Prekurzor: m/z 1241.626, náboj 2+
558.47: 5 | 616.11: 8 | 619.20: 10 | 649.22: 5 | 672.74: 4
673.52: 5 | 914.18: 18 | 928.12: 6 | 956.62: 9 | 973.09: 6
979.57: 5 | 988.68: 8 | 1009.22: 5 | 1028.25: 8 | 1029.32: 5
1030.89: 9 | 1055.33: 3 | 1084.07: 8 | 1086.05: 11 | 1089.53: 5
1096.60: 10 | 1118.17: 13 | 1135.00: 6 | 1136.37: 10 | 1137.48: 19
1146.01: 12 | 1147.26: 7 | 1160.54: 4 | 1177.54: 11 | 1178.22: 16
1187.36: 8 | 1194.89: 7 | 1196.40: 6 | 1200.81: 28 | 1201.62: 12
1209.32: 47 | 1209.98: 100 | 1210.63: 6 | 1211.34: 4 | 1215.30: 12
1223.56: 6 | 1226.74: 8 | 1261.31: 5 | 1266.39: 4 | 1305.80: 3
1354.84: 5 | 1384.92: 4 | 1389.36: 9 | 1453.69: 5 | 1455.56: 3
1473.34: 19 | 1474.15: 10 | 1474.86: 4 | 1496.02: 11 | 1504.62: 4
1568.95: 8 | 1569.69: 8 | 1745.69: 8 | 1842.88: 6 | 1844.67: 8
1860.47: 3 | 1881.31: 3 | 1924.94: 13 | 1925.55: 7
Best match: M[Oxidation]FVGGLSWDTSKKDLKDYFTK, probability 0.90
Modified residues: oxidation on M1; Formula: C114H172N26O34S; Monoisotopic mass: 2481.2250 Da; Intensity explained: 10%
What each peak is:
* 914.18 = y7
* 1924.94 = b17
* 1118.17 = b19++
* 1844.67 = y15-NH3
* 1453.69 = b13
* 1009.22 = b9
* 1455.56 = y12-H2O

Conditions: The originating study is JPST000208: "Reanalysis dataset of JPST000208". The sample derives from Homo sapiens. Recorded for this sample: material: cultured cells; health: colorectal cancer; mixed cell lines: SW480 (non-metastatic) and SW620 (metastatic). Peptides were produced with trypsin as the protease. The mass spectrometer used for acquisition was LTQ Orbitrap Velos. Fragment m/z values are accurate only to about 0.5.